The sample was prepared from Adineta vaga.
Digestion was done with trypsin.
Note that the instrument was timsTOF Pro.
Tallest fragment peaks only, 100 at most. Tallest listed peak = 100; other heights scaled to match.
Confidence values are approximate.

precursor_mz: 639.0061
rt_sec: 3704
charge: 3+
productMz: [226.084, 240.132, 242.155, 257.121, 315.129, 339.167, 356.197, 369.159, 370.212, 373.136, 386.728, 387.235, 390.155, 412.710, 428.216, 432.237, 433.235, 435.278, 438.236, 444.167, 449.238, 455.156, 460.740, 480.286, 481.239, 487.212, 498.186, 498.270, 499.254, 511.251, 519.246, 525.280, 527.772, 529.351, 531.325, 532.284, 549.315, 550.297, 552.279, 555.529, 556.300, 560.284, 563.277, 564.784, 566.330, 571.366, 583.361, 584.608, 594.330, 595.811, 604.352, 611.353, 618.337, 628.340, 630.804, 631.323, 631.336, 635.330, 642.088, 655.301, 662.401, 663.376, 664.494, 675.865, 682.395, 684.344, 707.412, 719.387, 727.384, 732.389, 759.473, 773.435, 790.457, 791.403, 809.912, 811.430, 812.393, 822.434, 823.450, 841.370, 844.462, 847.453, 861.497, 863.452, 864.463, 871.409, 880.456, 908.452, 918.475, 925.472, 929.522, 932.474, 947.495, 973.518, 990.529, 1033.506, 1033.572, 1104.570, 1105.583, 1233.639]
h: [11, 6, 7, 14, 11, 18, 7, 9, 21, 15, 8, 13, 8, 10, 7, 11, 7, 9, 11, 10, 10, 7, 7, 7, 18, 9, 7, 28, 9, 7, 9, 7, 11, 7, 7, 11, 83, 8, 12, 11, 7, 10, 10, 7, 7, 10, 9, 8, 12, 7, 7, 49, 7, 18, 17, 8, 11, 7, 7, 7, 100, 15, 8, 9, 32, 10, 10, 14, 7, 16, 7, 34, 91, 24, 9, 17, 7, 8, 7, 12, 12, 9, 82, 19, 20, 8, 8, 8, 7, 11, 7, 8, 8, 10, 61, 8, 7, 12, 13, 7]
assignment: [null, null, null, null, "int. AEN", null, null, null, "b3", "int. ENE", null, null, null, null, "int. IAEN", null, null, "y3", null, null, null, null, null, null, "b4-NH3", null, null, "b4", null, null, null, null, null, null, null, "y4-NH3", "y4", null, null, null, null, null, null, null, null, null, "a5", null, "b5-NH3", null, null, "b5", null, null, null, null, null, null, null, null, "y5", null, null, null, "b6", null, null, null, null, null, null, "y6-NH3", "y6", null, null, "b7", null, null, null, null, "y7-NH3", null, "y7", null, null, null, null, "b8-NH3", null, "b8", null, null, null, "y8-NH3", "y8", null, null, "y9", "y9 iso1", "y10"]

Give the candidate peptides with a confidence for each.
1. LQQQIAENEAQINLFR, 99%